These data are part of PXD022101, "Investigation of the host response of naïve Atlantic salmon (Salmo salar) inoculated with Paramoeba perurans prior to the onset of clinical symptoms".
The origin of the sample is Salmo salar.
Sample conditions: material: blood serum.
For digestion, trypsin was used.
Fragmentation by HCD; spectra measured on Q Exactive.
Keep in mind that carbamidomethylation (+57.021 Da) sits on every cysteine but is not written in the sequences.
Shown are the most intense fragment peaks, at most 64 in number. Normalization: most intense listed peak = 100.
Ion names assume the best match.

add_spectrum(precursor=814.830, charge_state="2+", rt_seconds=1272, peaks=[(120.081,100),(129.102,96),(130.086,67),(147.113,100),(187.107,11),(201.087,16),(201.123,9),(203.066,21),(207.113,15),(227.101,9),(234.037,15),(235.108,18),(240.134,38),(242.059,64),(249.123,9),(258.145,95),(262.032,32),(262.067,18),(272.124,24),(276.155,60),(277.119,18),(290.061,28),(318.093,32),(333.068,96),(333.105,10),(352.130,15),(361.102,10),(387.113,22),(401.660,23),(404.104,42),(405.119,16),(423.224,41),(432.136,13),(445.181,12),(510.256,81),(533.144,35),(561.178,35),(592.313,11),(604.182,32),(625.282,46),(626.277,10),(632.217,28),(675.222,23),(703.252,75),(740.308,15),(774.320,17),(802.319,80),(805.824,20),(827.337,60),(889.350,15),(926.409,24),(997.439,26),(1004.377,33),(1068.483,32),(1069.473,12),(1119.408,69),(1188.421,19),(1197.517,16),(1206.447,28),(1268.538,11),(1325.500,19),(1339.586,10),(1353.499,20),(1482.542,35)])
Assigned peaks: no ion series assigned
Peptide candidates: no confident match